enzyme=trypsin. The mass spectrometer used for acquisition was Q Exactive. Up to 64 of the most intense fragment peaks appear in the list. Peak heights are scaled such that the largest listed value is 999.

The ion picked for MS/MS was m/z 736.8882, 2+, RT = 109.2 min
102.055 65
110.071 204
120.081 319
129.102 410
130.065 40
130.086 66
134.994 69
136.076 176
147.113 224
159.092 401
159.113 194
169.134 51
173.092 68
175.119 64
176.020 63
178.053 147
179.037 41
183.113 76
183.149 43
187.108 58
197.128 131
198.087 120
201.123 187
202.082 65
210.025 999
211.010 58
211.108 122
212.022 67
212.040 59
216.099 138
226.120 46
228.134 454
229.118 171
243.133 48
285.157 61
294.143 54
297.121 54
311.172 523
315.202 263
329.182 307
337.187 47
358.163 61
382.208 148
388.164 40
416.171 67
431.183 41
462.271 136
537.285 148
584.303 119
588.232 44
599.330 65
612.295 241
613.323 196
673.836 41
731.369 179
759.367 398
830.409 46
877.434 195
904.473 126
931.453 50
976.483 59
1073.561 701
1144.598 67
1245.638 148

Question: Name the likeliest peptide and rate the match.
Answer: LNTAPVFMHFPAK (confident, 99%)

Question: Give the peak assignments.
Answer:
1073.561 y9
311.172 b3-H2O
228.134 b2
129.102 y1-H2O
759.367 int PVFMHF
120.081 imm. F
329.182 b3
315.202 y3
612.295 int PVFMH
147.113 y1
110.071 imm. H
877.434 y7
201.123 y2-NH3
382.208 b4-H2O
1245.638 y11
537.285 y9(2+)
216.099 int NT
462.271 y4
197.128 int PV
211.108 b2-NH3
198.087 int NT-H2O
173.092 int TA
1144.598 y10
130.086 y1-NH3
599.330 y5
169.134 int PV-CO